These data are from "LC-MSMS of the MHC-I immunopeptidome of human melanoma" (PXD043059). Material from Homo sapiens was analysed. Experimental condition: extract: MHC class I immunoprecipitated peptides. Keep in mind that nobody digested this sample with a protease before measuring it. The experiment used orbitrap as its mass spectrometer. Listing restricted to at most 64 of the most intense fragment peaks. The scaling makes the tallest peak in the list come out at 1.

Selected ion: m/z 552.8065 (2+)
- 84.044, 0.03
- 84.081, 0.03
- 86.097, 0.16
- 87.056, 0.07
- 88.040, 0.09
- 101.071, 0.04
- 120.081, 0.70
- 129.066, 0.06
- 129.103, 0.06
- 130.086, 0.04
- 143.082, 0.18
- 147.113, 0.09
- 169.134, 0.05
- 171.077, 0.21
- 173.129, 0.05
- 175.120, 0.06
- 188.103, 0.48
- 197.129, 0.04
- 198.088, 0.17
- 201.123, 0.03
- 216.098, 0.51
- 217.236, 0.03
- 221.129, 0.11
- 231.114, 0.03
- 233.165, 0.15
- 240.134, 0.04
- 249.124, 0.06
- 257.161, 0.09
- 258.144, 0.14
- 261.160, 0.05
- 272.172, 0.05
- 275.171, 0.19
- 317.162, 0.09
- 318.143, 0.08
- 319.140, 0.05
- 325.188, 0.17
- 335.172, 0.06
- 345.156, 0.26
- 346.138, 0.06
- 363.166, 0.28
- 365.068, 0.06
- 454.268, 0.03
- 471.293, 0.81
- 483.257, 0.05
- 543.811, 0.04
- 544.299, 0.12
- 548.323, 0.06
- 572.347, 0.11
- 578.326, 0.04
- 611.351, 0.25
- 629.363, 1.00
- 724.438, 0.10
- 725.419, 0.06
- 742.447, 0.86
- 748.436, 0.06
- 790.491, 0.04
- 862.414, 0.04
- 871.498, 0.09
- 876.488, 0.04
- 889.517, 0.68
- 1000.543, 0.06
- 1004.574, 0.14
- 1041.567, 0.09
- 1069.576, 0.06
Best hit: NTFLGTPVQK
Confidence: secure, 99%
Formula: C50H81N13O15 | Calculated mass: 1103.5975 Da | Cleavages seen: 7 of 9 | Protein match: Proliferation marker protein Ki-67 (MKI67, P46013) | Protein positions: 1796-1805 | Protein's organism: Homo sapiens
Fragment assignments:
- 84.044, 0.03 "imm(Q-NH3)"
- 84.081, 0.03 "imm(K-NH3)"
- 86.097, 0.16 "imm(L/I)"
- 87.056, 0.07 "a1"
- 88.040, 0.09 "?"
- 101.071, 0.04 "imm(Q)"
- 120.081, 0.70 "imm(F)"
- 129.066, 0.06 "?"
- 129.103, 0.06 "y1-H2O"
- 130.086, 0.04 "y1-NH3"
- 143.082, 0.18 "?"
- 147.113, 0.09 "y1"
- 169.134, 0.05 "internal PV-CO"
- 171.077, 0.21 "?"
- 173.129, 0.05 "?"
- 175.120, 0.06 "?"
- 188.103, 0.48 "a2"
- 197.129, 0.04 "internal PV"
- 198.088, 0.17 "b2-H2O"
- 201.123, 0.03 "?"
- 216.098, 0.51 "b2"
- 217.236, 0.03 "?"
- 221.129, 0.11 "internal TF-CO"
- 231.114, 0.03 "internal TF-H2O"
- 233.165, 0.15 "internal FL-CO"
- 240.134, 0.04 "?"
- 249.124, 0.06 "internal TF"
- 257.161, 0.09 "y2-H2O"
- 258.144, 0.14 "y2-NH3"
- 261.160, 0.05 "internal FL"
- 272.172, 0.05 "?"
- 275.171, 0.19 "y2"
- 317.162, 0.09 "?"
- 318.143, 0.08 "?"
- 319.140, 0.05 "?"
- 325.188, 0.17 "internal PVQ"
- 335.172, 0.06 "a3"
- 345.156, 0.26 "b3-H2O"
- 346.138, 0.06 "b3-NH3"
- 363.166, 0.28 "b3"
- 365.068, 0.06 "?"
- 454.268, 0.03 "y4-NH3"
- 471.293, 0.81 "y4"
- 483.257, 0.05 "?"
- 543.811, 0.04 "?"
- 544.299, 0.12 "precursor-NH3^2"
- 548.323, 0.06 "?"
- 572.347, 0.11 "y5"
- 578.326, 0.04 "?"
- 611.351, 0.25 "y6-H2O"
- 629.363, 1.00 "y6"
- 724.438, 0.10 "y7-H2O"
- 725.419, 0.06 "y7-NH3"
- 742.447, 0.86 "y7"
- 748.436, 0.06 "?"
- 790.491, 0.04 "?"
- 862.414, 0.04 "?"
- 871.498, 0.09 "y8-H2O"
- 876.488, 0.04 "?"
- 889.517, 0.68 "y8"
- 1000.543, 0.06 "?"
- 1004.574, 0.14 "?"
- 1041.567, 0.09 "?"
- 1069.576, 0.06 "?"